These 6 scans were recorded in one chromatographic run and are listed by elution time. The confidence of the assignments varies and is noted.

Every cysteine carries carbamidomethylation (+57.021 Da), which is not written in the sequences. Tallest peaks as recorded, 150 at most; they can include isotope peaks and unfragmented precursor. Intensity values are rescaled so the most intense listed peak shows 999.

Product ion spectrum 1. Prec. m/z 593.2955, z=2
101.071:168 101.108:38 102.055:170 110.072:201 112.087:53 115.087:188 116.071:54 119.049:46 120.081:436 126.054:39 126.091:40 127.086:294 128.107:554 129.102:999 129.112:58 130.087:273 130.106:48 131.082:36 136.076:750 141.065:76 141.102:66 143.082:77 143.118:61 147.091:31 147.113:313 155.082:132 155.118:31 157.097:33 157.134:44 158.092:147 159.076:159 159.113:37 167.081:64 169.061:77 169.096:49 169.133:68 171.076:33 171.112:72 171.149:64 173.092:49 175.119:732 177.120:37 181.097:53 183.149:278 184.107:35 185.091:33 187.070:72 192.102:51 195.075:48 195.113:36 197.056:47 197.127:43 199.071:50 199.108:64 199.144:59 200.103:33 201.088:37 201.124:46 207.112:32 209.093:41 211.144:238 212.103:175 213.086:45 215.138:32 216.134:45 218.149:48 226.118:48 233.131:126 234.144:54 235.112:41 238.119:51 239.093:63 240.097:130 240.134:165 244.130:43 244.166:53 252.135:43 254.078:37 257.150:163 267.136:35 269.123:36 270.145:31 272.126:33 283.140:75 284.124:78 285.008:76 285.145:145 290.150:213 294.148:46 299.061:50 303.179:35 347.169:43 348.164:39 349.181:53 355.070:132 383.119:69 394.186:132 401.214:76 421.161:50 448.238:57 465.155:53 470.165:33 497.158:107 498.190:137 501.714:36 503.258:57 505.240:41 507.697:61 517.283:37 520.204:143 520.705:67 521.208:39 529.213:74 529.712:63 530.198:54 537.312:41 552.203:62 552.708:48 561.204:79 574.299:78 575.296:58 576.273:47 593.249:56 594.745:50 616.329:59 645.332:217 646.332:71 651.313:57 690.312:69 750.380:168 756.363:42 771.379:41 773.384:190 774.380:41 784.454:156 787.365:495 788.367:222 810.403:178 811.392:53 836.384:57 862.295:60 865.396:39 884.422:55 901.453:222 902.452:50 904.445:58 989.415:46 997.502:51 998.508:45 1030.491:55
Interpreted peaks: 175.119 [y1], 787.365 [y8], 788.367 [y8 isotope], 290.150 [y2], 102.055 [imm. E], 750.380 [b8], 159.076 [a2], 158.092 [y1-NH3], 394.186 [y8^2], 284.124 [b3], 169.061 [b2-H2O], 187.070 [b2], 690.312 [y7], 129.112 [imm. R], 112.087 [imm. R-NH3], 997.502 [y10], 576.273 [y6], 998.508 [y10 isotope], 347.169 [y3], 505.240 [y5]
Potential peptides:
* GEPLPNAASGDR as its M+2 isotope [99%]
Elemental formula: C48H78N16O19
Matched intensity: 20%

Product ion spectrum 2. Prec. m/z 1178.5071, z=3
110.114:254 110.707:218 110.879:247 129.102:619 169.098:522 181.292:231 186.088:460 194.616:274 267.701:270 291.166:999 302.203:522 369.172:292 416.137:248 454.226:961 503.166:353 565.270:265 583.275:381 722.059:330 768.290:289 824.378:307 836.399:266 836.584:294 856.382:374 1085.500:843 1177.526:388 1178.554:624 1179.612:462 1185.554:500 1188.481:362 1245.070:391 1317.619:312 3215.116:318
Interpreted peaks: 291.166 [y3], 454.226 [y4], 1085.500 [y10], 129.102 [y1-H2O], 169.098 [PA internal], 186.088 [b2], 583.275 [y5], 856.382 [y7], 503.166 [b5], 565.270 [y5-H2O], 416.137 [b4]
Potential peptides:
* ANDDSPATQGSLADECDIDEDKVSAACLEYGSK as its M+2 isotope [90%]
Elemental formula: C142H223N39O62S2
Matched intensity: 46%

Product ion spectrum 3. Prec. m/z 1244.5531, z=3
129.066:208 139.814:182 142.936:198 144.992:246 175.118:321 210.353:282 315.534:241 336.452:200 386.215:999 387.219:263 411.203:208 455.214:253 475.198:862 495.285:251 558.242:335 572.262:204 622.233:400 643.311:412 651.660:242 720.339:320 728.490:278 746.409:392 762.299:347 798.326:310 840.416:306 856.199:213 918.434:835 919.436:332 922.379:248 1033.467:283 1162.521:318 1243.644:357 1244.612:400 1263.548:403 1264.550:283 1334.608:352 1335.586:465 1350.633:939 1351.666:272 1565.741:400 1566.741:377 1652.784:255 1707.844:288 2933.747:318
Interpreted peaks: 386.215 [y4], 918.434 [y8], 643.311 [y6], 1263.548 [y11], 1334.608 [y12], 919.436 [y8 isotope], 175.118 [y1], 1162.521 [y10], 1033.467 [y9], 1264.550 [y11 isotope], 387.219 [y4 isotope], 455.214 [PELD internal], 129.066 [b2]
Potential peptides:
* GAIPELDQHGWENQNM(ox)ATADNSATEDFQQEGPGR as its M+2 isotope [75%]
* GAIPELDQHGWENQN(deam)M(ox)ATADNSATEDFQQEGPGR as its M+1 isotope [5%]
* GAIPELDQHGWEN(deam)QNM(ox)ATADNSATEDFQQEGPGR as its M+1 isotope [5%]
Deamidation and a 13C precursor both add about 1 Da.

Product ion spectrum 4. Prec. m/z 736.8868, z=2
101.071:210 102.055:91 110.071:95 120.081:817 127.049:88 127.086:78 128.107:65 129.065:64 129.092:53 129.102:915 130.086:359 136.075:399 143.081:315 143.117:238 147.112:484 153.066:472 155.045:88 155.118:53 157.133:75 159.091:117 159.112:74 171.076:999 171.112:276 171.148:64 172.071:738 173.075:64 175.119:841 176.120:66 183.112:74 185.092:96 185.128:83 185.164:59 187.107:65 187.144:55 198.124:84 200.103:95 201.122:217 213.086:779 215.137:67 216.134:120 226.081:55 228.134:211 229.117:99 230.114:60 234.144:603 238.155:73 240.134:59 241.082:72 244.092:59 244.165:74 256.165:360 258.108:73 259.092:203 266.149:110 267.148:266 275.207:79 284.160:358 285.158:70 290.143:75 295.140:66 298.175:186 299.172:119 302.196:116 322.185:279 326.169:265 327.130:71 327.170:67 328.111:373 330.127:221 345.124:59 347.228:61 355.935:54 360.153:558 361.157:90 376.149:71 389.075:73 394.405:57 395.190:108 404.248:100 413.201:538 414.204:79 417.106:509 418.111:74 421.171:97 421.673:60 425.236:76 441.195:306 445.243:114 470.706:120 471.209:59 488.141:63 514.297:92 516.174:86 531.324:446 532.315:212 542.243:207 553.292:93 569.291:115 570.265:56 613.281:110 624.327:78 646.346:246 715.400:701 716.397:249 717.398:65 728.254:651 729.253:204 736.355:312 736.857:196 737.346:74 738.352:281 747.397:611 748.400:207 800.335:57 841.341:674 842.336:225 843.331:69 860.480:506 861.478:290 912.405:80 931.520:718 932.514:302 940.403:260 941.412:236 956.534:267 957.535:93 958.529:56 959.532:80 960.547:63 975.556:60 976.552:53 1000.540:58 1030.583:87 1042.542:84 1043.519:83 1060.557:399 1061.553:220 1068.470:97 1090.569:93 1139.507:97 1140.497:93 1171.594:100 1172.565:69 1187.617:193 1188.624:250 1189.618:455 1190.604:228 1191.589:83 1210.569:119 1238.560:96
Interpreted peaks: 171.076 [b2], 175.119 [y1], 931.520 [y8], 747.397 [y6], 413.201 [b4], 860.480 [y7], 153.066 [b2-H2O], 531.324 [y4], 1060.557 [y9], 256.165 [a3], 284.160 [b3], 143.081 [a2], 861.478 [y7 isotope], 646.346 [y5], 330.127 [EEA internal], 1061.553 [y9 isotope], 542.243 [b5], 748.400 [y6 isotope], 266.149 [b3-H2O], 613.281 [b6], 395.190 [b4-H2O], 1171.594 [y10-H2O], 514.297 [y4-NH3], 102.055 [imm. E], 1042.542 [y9-H2O], 414.204 [b4 isotope], 290.143 [y2], 1172.565 [y10-NH3], 176.120 [y1 isotope]
Potential peptides:
* (ac)-AGIEEAITDLKDR [85%]
Elemental formula: C62H105N17O24
Precursor mass error: +4.9 ppm
Matched intensity: 29%

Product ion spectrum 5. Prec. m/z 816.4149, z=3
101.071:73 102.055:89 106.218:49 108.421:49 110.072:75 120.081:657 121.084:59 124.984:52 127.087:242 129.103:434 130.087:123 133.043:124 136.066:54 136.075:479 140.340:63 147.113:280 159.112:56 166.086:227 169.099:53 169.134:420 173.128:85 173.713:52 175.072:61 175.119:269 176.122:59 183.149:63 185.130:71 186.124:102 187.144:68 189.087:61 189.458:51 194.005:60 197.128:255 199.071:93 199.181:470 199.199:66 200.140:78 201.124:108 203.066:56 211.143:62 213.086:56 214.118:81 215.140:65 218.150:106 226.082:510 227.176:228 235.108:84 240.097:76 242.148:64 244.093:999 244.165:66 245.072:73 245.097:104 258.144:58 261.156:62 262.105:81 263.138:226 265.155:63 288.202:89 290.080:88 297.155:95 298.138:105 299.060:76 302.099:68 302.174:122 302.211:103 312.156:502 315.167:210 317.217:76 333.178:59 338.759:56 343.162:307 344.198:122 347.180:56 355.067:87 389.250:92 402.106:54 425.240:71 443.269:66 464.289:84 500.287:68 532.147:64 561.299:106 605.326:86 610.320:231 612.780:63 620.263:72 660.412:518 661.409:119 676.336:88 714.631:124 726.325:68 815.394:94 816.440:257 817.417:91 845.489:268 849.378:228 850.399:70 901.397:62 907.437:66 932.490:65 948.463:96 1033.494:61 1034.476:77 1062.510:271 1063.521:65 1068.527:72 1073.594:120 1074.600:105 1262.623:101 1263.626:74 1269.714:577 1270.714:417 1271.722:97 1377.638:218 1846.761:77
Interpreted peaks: 199.181 [a2], 129.103 [y1-H2O], 147.113 [y1], 1062.510 [y9], 227.176 [b2], 1377.638 [y12], 133.043 [imm. C(cam)], 130.087 [y1-NH3], 1262.623 [y11], 948.463 [y8], 389.250 [y3], 102.055 [imm. E], 605.326 [y5], 1263.626 [y11 isotope], 101.071 [imm. Q], 500.287 [y4-H2O], 1063.521 [y9 isotope], 261.156 [y2]
Potential peptides:
* ILCEQQALIDSLNVDESEKNK as its M+1 isotope [95%]
Elemental formula: C102H172N28O39S
Matched intensity: 18%

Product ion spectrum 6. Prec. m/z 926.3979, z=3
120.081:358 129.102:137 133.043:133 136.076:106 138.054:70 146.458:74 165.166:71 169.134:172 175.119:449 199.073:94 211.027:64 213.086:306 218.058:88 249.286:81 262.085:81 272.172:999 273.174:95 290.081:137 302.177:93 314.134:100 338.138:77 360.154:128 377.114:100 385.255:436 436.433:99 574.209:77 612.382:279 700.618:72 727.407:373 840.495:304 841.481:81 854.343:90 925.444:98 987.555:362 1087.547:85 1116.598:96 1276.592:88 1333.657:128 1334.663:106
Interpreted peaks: 272.172 [y2], 175.119 [y1], 385.255 [y3], 727.407 [y6], 987.555 [y8], 120.081 [imm. F], 213.086 [PD internal], 840.495 [y7], 612.382 [y5], 290.081 [b2], 133.043 [a1], 1333.657 [y11], 360.154 [SGSQ internal], 1334.663 [y11 isotope], 377.114 [b3], 314.134 [PDT internal], 1116.598 [y9], 273.174 [y2 isotope], 218.058 [GC internal], 262.085 [a2]
Potential peptides:
* CESAM(ox)SGSQSPDTSGCEFIDNILPR as its M+3 isotope [90%]
Elemental formula: C111H176N32O45S3
Matched intensity: 75%

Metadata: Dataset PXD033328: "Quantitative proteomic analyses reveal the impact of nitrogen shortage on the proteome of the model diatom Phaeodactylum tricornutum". The analysed material came from Phaeodactylum tricornutum. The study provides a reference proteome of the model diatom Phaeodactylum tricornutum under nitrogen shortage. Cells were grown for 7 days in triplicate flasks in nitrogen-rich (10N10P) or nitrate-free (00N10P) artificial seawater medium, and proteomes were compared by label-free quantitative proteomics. The sample: strain: Pt1 CCMP2561; material: cells; time: 7 days. The sample was digested using trypsin. MS instrument: Q Exactive HF | fragmentation: HCD.